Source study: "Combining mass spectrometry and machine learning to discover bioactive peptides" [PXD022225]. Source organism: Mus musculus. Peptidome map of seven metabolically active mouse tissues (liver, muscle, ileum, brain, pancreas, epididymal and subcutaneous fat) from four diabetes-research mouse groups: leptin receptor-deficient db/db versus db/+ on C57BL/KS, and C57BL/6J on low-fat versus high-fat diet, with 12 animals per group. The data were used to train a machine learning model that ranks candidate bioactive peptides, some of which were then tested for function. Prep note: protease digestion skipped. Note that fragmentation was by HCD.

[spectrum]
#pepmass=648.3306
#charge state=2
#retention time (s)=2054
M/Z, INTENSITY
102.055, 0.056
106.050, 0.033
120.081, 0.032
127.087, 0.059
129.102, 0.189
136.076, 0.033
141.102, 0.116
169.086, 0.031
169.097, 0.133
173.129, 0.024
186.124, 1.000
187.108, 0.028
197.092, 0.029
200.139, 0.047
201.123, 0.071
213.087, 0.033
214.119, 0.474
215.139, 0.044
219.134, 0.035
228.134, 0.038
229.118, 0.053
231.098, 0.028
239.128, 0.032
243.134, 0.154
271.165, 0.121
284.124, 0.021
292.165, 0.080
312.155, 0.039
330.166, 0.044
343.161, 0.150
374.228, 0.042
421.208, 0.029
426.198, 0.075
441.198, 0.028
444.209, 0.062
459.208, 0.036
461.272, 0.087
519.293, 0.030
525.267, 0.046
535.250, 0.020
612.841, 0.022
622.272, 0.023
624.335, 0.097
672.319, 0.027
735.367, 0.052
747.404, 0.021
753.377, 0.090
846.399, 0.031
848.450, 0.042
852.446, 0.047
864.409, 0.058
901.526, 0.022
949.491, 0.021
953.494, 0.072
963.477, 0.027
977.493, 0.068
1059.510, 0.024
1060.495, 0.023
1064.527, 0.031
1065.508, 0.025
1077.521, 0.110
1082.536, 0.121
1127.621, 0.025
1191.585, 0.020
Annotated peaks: 106.050 = y1, 219.134 = y2, 461.272 = y4, 624.335 = y5, 753.377 = y6, 852.446 = y7, 953.494 = y8, 1082.536 = y9, 214.119 = b2, 343.161 = b3, 444.209 = b4, 672.319 = b6, 963.477 = b8, 1077.521 = b9, 201.123 = y2-H2O, 735.367 = y6-H2O, 1064.527 = y9-H2O, 1065.508 = y9-NH3, 197.092 = b2-NH3, 426.198 = b4-H2O, 525.267 = b5-H2O, 1059.510 = b9-H2O, 1060.495 = b9-NH3, 186.124 = a2, 200.139 = internal-NI-CO, 213.087 = internal-ET-H2O, 228.134 = internal-NI, 229.118 = internal-VE, 231.098 = internal-ET, 292.165 = internal-YK, 312.155 = internal-VET-H2O, 330.166 = internal-VET, 421.208 = internal-EYK, 459.208 = internal-ETVE, 519.293 = internal-YKNI, 535.250 = internal-EYKN, 102.055 = imm. E, 136.076 = imm. Y
Likeliest peptide: NVETVEYKNIS [99%]
Elemental formula: C56H90N14O21
Monoisotopic mass: 1294.6405 Da
Precursor error: +4.7 ppm
Share of listed intensity explained: 71%
Bonds covered: 9 of 10
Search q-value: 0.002
Residues the ladder does not order: N1-V2